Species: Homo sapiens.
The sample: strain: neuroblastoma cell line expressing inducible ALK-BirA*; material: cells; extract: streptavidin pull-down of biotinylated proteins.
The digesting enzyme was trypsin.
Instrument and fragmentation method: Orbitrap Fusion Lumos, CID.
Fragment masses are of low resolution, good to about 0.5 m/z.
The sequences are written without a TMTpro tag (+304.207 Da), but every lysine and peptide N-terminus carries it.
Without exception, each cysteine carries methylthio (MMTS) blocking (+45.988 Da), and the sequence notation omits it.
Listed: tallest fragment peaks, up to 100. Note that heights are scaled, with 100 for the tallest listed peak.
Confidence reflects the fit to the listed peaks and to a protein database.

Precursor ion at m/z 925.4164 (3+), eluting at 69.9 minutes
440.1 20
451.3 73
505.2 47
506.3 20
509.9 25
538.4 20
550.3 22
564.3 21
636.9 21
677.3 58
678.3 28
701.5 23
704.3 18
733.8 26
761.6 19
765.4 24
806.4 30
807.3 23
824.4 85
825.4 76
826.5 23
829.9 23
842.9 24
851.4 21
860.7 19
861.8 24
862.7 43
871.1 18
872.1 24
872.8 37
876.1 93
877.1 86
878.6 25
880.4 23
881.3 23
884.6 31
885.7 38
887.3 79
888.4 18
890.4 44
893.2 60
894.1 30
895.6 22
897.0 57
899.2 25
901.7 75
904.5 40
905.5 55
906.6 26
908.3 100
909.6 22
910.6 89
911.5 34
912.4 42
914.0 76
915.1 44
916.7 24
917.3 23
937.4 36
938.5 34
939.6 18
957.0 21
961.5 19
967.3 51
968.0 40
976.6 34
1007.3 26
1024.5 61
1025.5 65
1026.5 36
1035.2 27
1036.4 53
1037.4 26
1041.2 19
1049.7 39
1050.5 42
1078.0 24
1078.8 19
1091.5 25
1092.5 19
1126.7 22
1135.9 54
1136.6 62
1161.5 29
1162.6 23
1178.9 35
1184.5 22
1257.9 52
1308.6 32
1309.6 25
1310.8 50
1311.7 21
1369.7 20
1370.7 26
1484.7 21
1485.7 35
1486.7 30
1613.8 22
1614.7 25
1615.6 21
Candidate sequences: {"DIGSETEFADDEHSIFGDNESR": 0.99}
Calculated monoisotopic mass: 2773.2276 Da
Mass error: -0.1 ppm
Share of listed intensity explained: 21%
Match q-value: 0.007
Precursor neutral mass: 2773.227 Da
Explained peaks: y4 = 505.2 | y6 = 677.3 | y7 = 824.4 | y8 = 937.4 | y9 = 1024.5 | y10 = 1161.5 | b10 = 1369.7 | b11 = 1484.7 | b12 = 1613.8 | b13^2+ = 876.1 | b17^2+ = 1078.0 | b18^2+ = 1135.9 | b18-H2O^2+ = 1126.7 | b5 or y7-H2O = 806.4 | b16^2+ or y18^2+ = 1049.7 | y4 iso1 = 506.3 | y6 iso1 = 678.3 | y10 iso1 = 1162.6 | b12 iso1 = 1614.7